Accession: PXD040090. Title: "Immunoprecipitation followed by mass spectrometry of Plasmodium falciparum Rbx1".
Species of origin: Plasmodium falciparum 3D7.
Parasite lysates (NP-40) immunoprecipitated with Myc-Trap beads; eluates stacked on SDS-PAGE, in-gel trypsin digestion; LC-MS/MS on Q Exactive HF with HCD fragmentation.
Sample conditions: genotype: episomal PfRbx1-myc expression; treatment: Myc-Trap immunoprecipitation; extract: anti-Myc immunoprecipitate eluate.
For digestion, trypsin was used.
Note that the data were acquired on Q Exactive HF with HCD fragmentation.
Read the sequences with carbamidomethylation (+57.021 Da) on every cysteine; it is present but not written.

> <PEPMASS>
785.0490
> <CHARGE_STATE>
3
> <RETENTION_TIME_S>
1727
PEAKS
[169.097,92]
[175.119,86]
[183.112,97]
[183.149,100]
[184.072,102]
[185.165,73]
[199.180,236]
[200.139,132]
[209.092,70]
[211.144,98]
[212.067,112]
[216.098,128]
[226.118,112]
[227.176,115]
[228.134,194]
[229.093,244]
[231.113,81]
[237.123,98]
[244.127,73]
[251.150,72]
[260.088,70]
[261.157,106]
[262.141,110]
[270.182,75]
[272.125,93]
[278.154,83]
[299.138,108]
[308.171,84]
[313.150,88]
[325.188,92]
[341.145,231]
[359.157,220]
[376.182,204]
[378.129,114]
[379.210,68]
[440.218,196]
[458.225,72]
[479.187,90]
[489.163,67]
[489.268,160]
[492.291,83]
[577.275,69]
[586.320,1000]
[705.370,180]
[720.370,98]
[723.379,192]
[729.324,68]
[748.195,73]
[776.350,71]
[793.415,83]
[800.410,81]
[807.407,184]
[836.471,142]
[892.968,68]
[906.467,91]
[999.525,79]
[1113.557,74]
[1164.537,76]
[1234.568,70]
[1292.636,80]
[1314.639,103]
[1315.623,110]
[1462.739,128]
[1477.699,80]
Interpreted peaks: y2 +DK = 262.141, y3 +N = 376.182, y4 +L = 489.268, y5 +P = 586.320, y6 +H = 723.379, y7 +L = 836.471, y8 +Y = 999.525, y9 +N = 1113.557, y11 +SN = 1314.639, y12 +Y = 1477.699, b3 +GVL = 270.182, y2-H2O = 244.127, y3-NH3 = 359.157, y6-H2O = 705.370, int(PLN) = 325.188, int(YSNN) = 479.187
Candidate sequences:
* GVLNNNTYYSNNYLHPLNDK | high
Modifications: none | Calculated monoisotopic mass: 2352.1135 Da | Precursor mass error: +5.0 ppm | Matched intensity: 36% | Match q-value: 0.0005 | Protein: Coatomer alpha subunit, putative (PF3D7_0606700, C6KSR5) | Precursor neutral mass: 2352.125 Da | Residues whose order the peaks leave open: G1-L3, N4-Y8, S10-N11, D19-K20